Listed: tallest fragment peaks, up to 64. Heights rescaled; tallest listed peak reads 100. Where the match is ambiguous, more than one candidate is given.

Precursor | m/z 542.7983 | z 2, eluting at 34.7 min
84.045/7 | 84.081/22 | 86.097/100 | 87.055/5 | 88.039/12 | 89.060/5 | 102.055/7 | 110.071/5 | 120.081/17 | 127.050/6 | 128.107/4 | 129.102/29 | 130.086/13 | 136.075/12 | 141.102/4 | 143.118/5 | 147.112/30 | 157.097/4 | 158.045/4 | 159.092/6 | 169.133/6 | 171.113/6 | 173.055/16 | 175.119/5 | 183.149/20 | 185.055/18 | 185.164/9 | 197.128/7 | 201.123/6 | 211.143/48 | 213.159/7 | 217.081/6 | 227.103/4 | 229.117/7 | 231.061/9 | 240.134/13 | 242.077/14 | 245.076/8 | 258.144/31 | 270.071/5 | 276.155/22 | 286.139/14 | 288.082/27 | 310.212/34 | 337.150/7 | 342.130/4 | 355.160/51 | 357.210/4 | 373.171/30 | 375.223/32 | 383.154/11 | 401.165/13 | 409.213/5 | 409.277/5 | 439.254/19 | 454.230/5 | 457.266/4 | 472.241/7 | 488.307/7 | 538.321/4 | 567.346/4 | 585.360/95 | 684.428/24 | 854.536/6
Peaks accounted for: 147.11: y(1) +K | 276.16: y(2) +E | 375.22: y(3) +V | 488.31: y(4) +L | 585.36: y(5) +P | 684.43: y(6) +V | 854.54: y(8) +GL | 231.06: b(2) +DN[+0.9840] | 288.08: b(3) +G | 401.17: b(4) +L | 129.10: y(1)-H2O | 130.09: y(1)-NH3 | 258.14: y(2)-H2O | 357.21: y(3)-H2O | 567.35: y(5)-H2O | 270.07: b(3)-H2O | 383.15: b(4)-H2O | 88.04: a(1) | 373.17: a(4) | 143.12: int GL-CO | 169.13: int VP-CO | 171.11: int GL | 173.06: int N[+0.9840]G | 183.15: int PL-CO | 185.16: int LV-CO | 197.13: int VP | 201.12: int VE-CO | 211.14: int PL | 213.16: int LV | 229.12: int VE | 286.14: int N[+0.9840]GL | 310.21: int LVP | 409.28: int VPLV | 439.25: int PLVE | 84.05: immonium E-H2O | 84.08: immonium K-NH3 | 86.10: immonium L/I | 102.06: immonium E
Candidates, best first:
#1 DN[+0.9840]GLVPLVEK - 0.99
Modifications: deamidation on N2
Intensity explained: 77%
Bond coverage: 8 of 9
From protein: Histone-lysine N-methyltransferase, H3 lysine-79 specific (DOT1, Q04089)
Residues: 90-99
Species: Saccharomyces cerevisiae
Observed mass: 1083.582 Da

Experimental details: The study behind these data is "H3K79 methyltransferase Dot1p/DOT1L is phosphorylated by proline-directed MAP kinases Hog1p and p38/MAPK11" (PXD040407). This sample is of Saccharomyces cerevisiae origin. The study maps sites on the H3K79 methyltransferase Dot1p that are phosphorylated by the MAP kinase Hog1p, using in vitro kinase assays with dead-kinase controls (Hog1p-K52R, Hog1p-D144A) to rule out co-purified kinases. This entry holds one run: Dot1p purified from a yeast hog1 slt2 double-knockout strain. Sample conditions: material: purified Dot1p protein (gel band). The enzyme used for digestion was trypsin. Acquired on Q Exactive HF.